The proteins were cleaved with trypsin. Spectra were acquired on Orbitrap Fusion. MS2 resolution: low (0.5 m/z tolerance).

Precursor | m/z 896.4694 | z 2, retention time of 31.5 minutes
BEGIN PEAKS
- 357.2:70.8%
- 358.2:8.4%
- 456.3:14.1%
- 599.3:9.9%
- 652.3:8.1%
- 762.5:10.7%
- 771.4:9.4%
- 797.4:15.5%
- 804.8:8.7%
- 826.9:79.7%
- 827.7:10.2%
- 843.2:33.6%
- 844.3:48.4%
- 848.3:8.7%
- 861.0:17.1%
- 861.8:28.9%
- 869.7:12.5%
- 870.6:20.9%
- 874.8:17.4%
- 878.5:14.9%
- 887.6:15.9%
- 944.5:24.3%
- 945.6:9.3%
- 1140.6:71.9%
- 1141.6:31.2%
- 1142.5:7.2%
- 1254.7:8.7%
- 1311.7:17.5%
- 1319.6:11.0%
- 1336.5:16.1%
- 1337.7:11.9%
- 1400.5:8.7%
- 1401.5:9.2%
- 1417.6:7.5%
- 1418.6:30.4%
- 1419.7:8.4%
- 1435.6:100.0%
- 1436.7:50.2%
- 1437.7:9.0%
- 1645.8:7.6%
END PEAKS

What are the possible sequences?
YSTEGNPVFNQVVPLK
Posterior probability: 99%

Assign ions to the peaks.
357.2,y3
358.2,y3 iso1
456.3,y4
652.3,b6
762.5,y14-H2O²⁺
771.4,y14²⁺
797.4,y7
848.3,b8
887.6,prec-H2O²⁺
944.5,y8
945.6,y8 iso1
1140.6,y10
1141.6,y10 iso1
1254.7,y11
1311.7,y12
1319.6,b12-NH3
1336.5,b12
1417.6,b13-H2O
1418.6,b13-NH3
1419.7,b13-NH3 iso1
1435.6,b13
1436.7,b13 iso1
1645.8,b15

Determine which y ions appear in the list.
y3, y4, y7, y8, y10, y11, y12 and y14.

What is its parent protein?
Glutamine--tRNA ligase (PTZ04_07340, A0ABT5UMG4), residues 534 to 549 (not unique: other genes encoding it, 2).

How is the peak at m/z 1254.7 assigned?
The peak at m/z 1254.7 is the ion y11, which here means the last 11 residues (NPVFNQVVPLK), charge 1+.

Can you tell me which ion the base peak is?
mz=1435.6; ion=b13; description=the first 13 residues (YSTEGNPVFNQVV), charge 1+